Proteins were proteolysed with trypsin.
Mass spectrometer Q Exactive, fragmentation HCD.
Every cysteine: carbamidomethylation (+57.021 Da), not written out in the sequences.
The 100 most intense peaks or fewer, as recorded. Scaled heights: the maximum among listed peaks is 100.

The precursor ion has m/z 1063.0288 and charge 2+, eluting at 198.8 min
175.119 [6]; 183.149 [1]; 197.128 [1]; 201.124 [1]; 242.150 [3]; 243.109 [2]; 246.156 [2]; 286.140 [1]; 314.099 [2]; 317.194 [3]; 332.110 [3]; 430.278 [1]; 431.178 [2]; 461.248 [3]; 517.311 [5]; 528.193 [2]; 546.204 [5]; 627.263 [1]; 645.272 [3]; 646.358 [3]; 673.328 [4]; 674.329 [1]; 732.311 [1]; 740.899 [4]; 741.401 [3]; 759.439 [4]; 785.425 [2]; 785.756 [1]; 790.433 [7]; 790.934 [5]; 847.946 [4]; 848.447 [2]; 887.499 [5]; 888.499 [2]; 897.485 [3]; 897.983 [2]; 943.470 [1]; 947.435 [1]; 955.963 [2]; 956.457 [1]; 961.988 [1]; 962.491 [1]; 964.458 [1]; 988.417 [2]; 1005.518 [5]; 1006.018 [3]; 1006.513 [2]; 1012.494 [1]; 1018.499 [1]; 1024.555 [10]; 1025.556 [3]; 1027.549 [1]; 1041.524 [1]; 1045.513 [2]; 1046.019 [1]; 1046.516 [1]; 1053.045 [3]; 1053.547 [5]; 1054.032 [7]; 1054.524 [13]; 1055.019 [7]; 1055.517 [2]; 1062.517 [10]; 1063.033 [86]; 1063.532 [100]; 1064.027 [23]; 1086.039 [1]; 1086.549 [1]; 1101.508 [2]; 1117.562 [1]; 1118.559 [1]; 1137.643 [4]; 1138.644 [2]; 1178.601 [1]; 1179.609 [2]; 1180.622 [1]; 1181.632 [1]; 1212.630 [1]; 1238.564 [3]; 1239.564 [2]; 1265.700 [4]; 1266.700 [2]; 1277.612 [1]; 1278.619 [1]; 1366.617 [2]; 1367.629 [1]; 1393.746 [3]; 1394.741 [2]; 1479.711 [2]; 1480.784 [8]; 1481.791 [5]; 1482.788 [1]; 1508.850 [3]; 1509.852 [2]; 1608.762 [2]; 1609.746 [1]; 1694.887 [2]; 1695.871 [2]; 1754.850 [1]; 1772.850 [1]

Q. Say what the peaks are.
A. 175.12 -> y(1), 246.16 -> y(2), 317.19 -> y(3), 430.28 -> y(4), 517.31 -> y(5), 646.36 -> y(6), 759.44 -> y(7), 887.50 -> y(8), 1024.56 -> y(9), 1137.64 -> y(10), 1265.70 -> y(11), 1393.75 -> y(12), 1480.78 -> y(13), 740.90 -> y(13)^2, 790.43 -> y(14)^2, 1694.89 -> y(15), 847.95 -> y(15)^2, 897.49 -> y(16)^2, 1005.52 -> y(18)^2, 332.11 -> b(3), 431.18 -> b(4), 546.20 -> b(5), 645.27 -> b(6), 732.31 -> b(7), 988.42 -> b(9), 1101.51 -> b(10), 1238.56 -> b(11), 1366.62 -> b(12), 1479.71 -> b(13), 1608.76 -> b(14), 314.10 -> b(3)-H2O, 528.19 -> b(5)-H2O, 627.26 -> b(6)-H2O, 1054.03 -> p-H2O^2, 1054.52 -> p-NH3^2, 1063.03 -> p^2, 201.12 -> int SL, 242.15 -> int QL, 741.40 -> y(13)^2 isotope, 790.93 -> y(14)^2 isotope, 848.45 -> y(15)^2 isotope, 888.50 -> y(8) isotope, 897.98 -> y(16)^2 isotope, 1006.02 -> y(18)^2 isotope, 1006.51 -> y(18)^2 2nd isotope, 1025.56 -> y(9) isotope, 1055.02 -> p-NH3^2 isotope, 1055.52 -> p-NH3^2 2nd isotope, 1063.53 -> p^2 isotope, 1064.03 -> p^2 2nd isotope, 1138.64 -> y(10) isotope, 1239.56 -> b(11) isotope, 1266.70 -> y(11) isotope, 1367.63 -> b(12) isotope, 1394.74 -> y(12) isotope, 1481.79 -> y(13) isotope, 1482.79 -> y(13) 2nd isotope

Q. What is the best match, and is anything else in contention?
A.
1) DSEVDVSQQLHQLESLAAR (0.99)

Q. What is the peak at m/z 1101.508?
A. The signal at m/z 1101.508 corresponds to b(10), namely the first 10 residues (DSEVDVSQQL), charge 1+.

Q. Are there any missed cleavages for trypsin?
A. None present.

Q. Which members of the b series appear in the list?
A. b3, b4, b5, b6, b7, b9, b10, b11, b12, b13 and b14.

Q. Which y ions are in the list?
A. y1, y2, y3, y4, y5, y6, y7, y8, y9, y10, y11, y12, y13, y14, y15, y16 and y18.